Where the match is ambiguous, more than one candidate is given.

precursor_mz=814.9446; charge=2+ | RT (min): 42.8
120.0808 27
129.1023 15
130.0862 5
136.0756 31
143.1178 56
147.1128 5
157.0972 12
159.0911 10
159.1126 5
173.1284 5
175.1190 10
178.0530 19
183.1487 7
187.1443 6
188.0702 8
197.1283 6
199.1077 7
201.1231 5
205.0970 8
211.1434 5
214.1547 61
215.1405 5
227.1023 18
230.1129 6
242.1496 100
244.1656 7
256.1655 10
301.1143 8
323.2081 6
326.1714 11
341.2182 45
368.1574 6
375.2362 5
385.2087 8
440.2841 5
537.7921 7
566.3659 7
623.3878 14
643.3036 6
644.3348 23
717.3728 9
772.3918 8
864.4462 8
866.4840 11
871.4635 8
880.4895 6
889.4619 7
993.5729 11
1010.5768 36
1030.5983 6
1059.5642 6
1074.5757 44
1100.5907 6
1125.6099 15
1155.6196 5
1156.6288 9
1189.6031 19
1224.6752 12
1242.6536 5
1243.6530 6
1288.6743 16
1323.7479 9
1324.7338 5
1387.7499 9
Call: (cam)-LAVVDPLFGM(ox)QPIR
Certainty: 65%
Precursor neutral mass: 1627.875 Da
Peak identities:
242.1496 b2
214.1547 a2
143.1178 a1
341.2182 b3
1074.5757 y9
1010.5768 y9-CH4SO
120.0808 imm(F)
1189.6031 y10
1288.6743 y11
1125.6099 y10-CH4SO
1224.6752 y11-CH4SO
326.1714 int DPL
175.1190 y1
1323.7479 y12-CH4SO
1387.7499 y12
717.3728 y6
205.0970 int FG
385.2087 int AVVD
864.4462 y7
183.1487 int PL-CO
537.7921 y9++
323.2081 b3-H2O
211.1434 int PL
440.2841 b4

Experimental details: The sample material stems from Homo sapiens. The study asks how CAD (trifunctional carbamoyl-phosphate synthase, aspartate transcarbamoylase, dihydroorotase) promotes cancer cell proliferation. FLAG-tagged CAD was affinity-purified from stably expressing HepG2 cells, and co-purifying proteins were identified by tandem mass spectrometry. Recorded for this sample: strain: HepG2; material: cell lysate; genotype: stable expression of FLAG-tagged CAD; treatment: pull-down with bait FLAG-CAD; extract: anti-FLAG M2 affinity purification, on-bead tryptic digest. The protein sample was treated with trypsin for digestion. Instrument: Q Exactive; fragmentation: HCD.